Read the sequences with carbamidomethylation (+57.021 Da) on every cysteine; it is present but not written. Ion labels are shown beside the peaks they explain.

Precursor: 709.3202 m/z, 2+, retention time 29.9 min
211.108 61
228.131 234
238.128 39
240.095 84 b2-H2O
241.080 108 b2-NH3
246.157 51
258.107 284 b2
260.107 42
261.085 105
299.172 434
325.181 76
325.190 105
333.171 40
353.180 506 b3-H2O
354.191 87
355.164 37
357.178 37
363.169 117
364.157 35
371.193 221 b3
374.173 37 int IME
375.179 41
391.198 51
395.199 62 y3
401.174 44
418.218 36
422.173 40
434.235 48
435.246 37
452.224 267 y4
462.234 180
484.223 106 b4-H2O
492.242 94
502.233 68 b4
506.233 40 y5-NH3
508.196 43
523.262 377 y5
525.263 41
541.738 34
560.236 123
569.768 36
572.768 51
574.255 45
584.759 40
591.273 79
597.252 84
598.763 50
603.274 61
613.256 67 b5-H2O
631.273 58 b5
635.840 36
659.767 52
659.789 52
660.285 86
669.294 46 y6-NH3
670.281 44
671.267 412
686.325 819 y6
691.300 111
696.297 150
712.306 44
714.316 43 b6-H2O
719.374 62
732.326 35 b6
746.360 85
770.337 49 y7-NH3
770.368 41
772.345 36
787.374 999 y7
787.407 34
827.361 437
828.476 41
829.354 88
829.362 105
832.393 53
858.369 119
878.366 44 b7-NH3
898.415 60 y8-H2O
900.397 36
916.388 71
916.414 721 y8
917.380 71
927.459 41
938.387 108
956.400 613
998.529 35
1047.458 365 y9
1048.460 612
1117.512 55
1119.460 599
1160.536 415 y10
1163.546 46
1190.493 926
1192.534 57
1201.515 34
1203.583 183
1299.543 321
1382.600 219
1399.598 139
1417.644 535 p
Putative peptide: EQIMETYAGYGR
Confidence: 90%
Other contenders: none
Calculated monoisotopic mass: 1416.6344 Da
Precursor error: -6.0 ppm
Matched intensity: 42%
Protein: TonB-dependent receptor (CCNA_01830, A0A0H3CAE7)
Position in protein: 398-409
Taxon: Caulobacter vibrioides
Observed mass: 1416.626 Da

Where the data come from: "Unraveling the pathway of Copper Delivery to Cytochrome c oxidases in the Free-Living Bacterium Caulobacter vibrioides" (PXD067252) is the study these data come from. The sample under study is from Caulobacter vibrioides NA1000. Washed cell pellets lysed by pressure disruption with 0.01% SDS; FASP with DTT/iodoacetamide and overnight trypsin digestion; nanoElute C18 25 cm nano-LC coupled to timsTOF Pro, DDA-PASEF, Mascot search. Recorded for this sample: strain: NA1000; material: whole cells. Protein digestion was performed with trypsin. Data acquired on timsTOF Pro.